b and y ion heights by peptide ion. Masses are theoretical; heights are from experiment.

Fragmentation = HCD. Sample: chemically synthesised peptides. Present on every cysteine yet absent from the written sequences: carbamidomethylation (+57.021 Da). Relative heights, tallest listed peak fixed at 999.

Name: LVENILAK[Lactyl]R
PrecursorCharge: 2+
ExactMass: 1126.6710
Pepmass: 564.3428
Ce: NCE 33
#Product m/z|relative abundance|Annotation
175.119|170|y1
213.160|289|b2
336.724|13|y5^2+
342.202|48|b3
375.235|88|y2
446.272|388|y3
456.245|58|b4
559.356|709|y4
569.329|50|b5
672.440|193|y5
682.413|12|b6
786.483|432|y6
915.526|999|y7
1014.594|112|y8

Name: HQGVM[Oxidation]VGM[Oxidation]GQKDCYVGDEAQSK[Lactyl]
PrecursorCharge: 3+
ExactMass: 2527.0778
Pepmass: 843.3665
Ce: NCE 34
#Product m/z|relative abundance|Annotation
110.071|153|y1^2+
266.125|277|b2
285.129|119|b5^2+
363.174|79|b7^2+
422.215|215|b4
465.202|113|b9^2+
569.250|377|b5
634.304|184|y5
668.318|261|b6
725.340|237|b7
749.331|150|y6
806.353|999|y7
828.862|100|y14^2+
872.375|140|b8
905.421|537|y8
1057.455|229|b10
1068.484|175|y9
1111.967|72|b20^2+

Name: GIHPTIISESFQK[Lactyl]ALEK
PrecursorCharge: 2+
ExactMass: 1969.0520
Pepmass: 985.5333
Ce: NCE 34
#Product m/z|relative abundance|Annotation
147.113|127|y1
171.113|45|b2
276.155|119|y2
308.172|999|b3
389.239|121|y3
405.224|74|b4
460.277|151|y4
506.272|56|b5
619.356|96|b6
660.393|135|y5
732.440|74|b7
755.899|36|b13^2+
788.451|83|y6
900.481|204|y15^2+
935.520|47|y7
948.515|30|b9
1022.552|118|y8
1035.547|57|b10
1151.594|73|y9
1182.615|32|b11
1238.626|219|y10
1310.674|113|b12
1351.710|188|y11
1464.794|79|y12
1510.790|27|b13
1565.842|57|y13
1581.827|34|b14
1662.895|352|y14

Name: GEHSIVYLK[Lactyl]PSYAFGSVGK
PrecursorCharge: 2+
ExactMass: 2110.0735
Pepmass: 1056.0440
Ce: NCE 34
#Product m/z|relative abundance|Annotation
147.113|103|y1
204.134|195|y2
303.203|114|y3
324.130|485|b3
390.235|106|y4
411.162|735|b4
447.256|185|y5
524.246|219|b5
594.325|375|y6
623.315|414|b6
665.362|151|y7
786.378|271|b7
828.425|111|y8
899.462|192|b8
1012.510|999|y10
1099.578|274|b9
1212.626|328|y11
1325.710|124|y12
1488.773|206|y13

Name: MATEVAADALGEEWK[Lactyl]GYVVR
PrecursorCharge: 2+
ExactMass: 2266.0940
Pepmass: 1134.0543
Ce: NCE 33
#Product m/z|relative abundance|Annotation
175.119|528|y1
203.085|225|b2
536.319|161|y4
593.341|356|y5
793.457|175|y6
979.536|300|y7
1108.579|364|y8
1294.643|999|y10
1407.727|518|y11
1478.764|470|y12
1593.791|371|y13
1664.828|356|y14
1735.865|694|y15

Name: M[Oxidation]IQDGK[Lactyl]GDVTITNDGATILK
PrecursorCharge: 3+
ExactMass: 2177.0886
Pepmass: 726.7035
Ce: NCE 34
#Product m/z|relative abundance|Annotation
147.113|124|y1
187.144|38|y3^2+
260.197|80|y2
261.127|186|b2
409.689|257|b7^2+
523.298|32|y10^2+
567.261|29|b10^2+
895.463|71|y17^2+
959.492|999|y18^2+
1016.034|127|y19^2+

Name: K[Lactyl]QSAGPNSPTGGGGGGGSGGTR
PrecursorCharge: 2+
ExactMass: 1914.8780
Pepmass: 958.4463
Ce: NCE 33
#Product m/z|relative abundance|Annotation
329.182|325|b2
819.370|227|y11
876.392|301|y12
1074.492|999|y14
1161.524|419|y15
1372.620|261|y17
1429.641|635|y18

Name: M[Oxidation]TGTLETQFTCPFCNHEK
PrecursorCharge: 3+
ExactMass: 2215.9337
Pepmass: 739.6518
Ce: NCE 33
#Product m/z|relative abundance|Annotation
147.113|990|y1
249.090|999|b2
407.159|307|b4
413.214|631|y3
527.257|517|y4
649.286|314|b6
878.392|308|b8
971.400|417|b16^2+
1126.509|265|b10